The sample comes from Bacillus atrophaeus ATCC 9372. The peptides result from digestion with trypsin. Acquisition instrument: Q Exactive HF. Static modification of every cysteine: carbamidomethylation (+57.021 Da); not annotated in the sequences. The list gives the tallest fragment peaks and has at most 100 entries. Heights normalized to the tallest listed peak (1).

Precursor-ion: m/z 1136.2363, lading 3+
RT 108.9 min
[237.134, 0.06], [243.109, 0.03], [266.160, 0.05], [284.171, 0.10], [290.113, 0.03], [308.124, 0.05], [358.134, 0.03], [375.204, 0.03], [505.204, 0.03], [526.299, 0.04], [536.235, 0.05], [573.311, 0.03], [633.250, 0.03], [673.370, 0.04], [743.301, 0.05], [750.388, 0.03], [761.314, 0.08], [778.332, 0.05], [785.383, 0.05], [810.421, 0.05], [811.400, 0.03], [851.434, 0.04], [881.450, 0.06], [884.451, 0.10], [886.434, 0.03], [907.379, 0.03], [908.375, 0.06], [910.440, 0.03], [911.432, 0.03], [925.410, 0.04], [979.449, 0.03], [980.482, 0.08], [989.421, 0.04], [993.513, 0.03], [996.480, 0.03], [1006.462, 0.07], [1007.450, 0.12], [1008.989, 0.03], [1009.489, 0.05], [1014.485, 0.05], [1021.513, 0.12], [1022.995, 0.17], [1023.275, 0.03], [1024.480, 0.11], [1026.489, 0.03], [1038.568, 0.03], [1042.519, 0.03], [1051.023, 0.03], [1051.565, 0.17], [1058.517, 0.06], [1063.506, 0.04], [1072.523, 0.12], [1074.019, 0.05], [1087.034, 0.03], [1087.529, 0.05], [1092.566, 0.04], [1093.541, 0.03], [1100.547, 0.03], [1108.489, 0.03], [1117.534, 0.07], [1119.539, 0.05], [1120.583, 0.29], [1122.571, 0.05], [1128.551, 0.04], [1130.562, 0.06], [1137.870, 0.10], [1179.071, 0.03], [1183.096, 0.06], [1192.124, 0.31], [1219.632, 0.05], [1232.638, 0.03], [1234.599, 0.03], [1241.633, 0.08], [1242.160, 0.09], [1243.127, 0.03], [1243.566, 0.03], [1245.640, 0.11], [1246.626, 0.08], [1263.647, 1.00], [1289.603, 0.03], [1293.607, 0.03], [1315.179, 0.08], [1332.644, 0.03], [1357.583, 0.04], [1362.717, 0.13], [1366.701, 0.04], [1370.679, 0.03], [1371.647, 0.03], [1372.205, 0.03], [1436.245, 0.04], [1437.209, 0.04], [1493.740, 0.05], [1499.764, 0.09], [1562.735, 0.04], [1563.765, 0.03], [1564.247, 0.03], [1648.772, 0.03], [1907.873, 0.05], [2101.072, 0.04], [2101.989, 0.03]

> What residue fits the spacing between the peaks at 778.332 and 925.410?
The step is 147.078; phenylalanine (F) has residue mass 147.068 and matches it.

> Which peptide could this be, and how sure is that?
YGSIDNQFVPLGKEEMVHVPDGIAHFLEHK (confidence 0.99)

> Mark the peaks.
m/z 237.134: int(VH)
m/z 243.109: int(NQ)
m/z 266.160: y2-H2O
m/z 284.171: y2
m/z 290.113: b3-H2O
m/z 308.124: b3
m/z 358.134: int(DNQ)
m/z 375.204: int(QFV)
m/z 505.204: int(DNQF)
m/z 526.299: y4
m/z 536.235: b5
m/z 633.250: b6-NH3
m/z 673.370: y5
m/z 750.388: y13²⁺
m/z 761.314: b7-NH3
m/z 778.332: b7
m/z 810.421: y6
m/z 881.450: y7
m/z 907.379: b8-H2O
m/z 908.375: b8-NH3
m/z 925.410: b8
m/z 996.480: a9
m/z 1006.462: b9-H2O
m/z 1007.450: b9-NH3
m/z 1014.485: b18-NH3²⁺
m/z 1022.995: b18²⁺
m/z 1024.480: b9
m/z 1051.565: y9
m/z 1058.517: y18²⁺
m/z 1063.506: b19-H2O²⁺
m/z 1072.523: b19²⁺
m/z 1087.034: y19²⁺
m/z 1087.529: y19²⁺ iso1
m/z 1130.562: parent-NH3³⁺
m/z 1183.096: y21-H2O²⁺
m/z 1192.124: y21²⁺
m/z 1232.638: y22-H2O²⁺
m/z 1234.599: b11
m/z 1241.633: y22²⁺
m/z 1245.640: y11-H2O
m/z 1246.626: y11-NH3
m/z 1263.647: y11
m/z 1315.179: y23²⁺
m/z 1362.717: y12
m/z 1370.679: y24-NH3²⁺
m/z 1436.245: y25²⁺
m/z 1493.740: y26²⁺
m/z 1499.764: y13

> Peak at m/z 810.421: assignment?
The peak at m/z 810.421 belongs to y6, i.e. the last 6 residues (HFLEHK), charge 1+.